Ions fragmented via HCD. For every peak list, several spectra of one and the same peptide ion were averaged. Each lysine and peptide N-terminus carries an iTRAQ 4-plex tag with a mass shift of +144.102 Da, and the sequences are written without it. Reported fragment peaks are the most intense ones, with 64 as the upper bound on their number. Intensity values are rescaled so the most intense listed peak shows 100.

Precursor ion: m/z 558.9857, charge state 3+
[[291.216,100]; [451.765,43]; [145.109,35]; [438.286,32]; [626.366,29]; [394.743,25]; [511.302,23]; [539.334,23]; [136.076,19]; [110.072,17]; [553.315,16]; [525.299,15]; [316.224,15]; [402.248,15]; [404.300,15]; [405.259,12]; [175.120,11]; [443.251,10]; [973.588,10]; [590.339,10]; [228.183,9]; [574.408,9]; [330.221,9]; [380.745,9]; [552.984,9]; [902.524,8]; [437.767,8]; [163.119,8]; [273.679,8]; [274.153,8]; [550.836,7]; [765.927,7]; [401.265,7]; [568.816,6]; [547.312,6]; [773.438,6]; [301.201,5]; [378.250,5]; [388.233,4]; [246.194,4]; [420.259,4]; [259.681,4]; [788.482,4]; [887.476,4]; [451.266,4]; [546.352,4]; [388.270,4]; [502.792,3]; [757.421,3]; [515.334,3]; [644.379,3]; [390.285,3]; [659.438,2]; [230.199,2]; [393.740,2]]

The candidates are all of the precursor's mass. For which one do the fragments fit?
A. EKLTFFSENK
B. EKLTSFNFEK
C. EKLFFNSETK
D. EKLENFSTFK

D - EKLENFSTFK.

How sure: 99%
Interpreted peaks:
- intact tag, 145.11
- b2++, 273.68
- b1, 274.15
- y1, 291.22
- b3++, 330.22
- b4++, 394.74
- y2, 438.29
- b5-NH3++, 443.25
- b5++, 451.77
- int(KLE), 515.33
- b6++, 525.30
- y3, 539.33
- b2, 546.35
- prec-H2O+++, 552.98
- prec-NH3+++, 553.32
- b7++, 568.82
- y4, 626.37
- b3, 659.44
- y5, 773.44
- b4, 788.48
- y6, 887.48
- b5, 902.52